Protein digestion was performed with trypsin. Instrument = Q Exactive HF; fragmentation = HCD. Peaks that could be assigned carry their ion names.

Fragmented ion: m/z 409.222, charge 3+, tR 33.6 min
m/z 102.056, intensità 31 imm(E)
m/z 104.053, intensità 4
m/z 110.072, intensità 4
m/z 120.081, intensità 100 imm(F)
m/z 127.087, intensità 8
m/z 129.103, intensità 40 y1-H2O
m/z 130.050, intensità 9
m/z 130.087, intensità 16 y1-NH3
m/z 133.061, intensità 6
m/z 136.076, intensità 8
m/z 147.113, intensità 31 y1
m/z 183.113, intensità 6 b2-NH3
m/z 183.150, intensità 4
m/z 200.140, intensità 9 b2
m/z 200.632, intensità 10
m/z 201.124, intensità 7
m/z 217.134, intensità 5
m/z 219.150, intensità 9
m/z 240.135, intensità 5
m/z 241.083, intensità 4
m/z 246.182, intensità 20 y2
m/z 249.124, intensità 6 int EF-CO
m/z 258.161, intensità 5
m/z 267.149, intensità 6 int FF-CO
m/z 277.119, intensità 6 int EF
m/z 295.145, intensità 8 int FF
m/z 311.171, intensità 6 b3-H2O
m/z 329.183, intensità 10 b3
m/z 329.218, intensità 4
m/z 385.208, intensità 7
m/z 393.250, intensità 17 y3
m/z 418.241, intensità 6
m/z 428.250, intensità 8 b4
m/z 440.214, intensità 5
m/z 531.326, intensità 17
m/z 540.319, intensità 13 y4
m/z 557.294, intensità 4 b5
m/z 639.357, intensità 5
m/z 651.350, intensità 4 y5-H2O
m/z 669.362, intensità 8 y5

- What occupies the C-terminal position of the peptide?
  Lysine, written K.

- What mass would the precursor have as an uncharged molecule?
  The neutral mass is 1224.644 Da, from (m/z − 1.00728) × 3.

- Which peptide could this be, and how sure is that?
  - AKEVEEFFVK - 99%

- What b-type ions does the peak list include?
  b2, b3, b4 and b5.

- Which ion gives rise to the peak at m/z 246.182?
  m/z 246.182 is identified as y2, representing the last 2 residues (VK), charge 1+.

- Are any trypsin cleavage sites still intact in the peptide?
  Missed sites: 1, after K2.

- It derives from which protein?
  Aminopeptidase (LOC116307796, A0A6P8J852, Actinia tenebrosa), residues 861 to 870.